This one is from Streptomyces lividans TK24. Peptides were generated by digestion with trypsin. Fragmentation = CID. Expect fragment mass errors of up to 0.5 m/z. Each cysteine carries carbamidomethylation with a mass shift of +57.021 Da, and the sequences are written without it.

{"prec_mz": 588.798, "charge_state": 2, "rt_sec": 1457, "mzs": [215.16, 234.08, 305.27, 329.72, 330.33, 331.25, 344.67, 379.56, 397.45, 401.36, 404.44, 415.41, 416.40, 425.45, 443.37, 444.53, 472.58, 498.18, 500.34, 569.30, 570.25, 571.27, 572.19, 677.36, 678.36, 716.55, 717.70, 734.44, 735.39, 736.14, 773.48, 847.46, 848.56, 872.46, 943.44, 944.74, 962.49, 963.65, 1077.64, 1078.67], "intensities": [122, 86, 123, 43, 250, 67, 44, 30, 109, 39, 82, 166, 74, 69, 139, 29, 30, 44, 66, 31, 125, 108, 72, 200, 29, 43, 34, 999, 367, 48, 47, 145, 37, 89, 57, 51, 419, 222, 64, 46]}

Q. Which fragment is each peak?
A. 234.08 y2, 305.27 y3, 404.44 y4, 677.36 y6, 734.44 y7, 847.46 y8, 962.49 y9, 1077.64 y10, 215.16 b2, 330.33 b3, 443.37 b4, 500.34 b5, 773.48 b7, 872.46 b8, 943.44 b9, 716.55 y7-H2O, 425.45 b4-H2O, 569.30 b6-H2O, 415.41 a4 or y8-H2O^2+, 444.53 b4 isotope, 678.36 y6 isotope, 735.39 y7 isotope, 848.56 y8 isotope, 963.65 y9 isotope, 1078.67 y10 isotope

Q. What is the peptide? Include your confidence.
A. VDDLGSWVASK
Confidence: 99%

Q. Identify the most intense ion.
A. The identity of the m/z 734.44 peak is y7: the last 7 residues (GSWVASK), charge 1+.

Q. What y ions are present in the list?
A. y2, y3, y4, y6, y7, y8, y9 and y10.

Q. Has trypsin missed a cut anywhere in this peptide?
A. Zero missed sites.

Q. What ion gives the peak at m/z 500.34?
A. The peak at m/z 500.34 comes from b5, that is, the first 5 residues (VDDLG), charge 1+.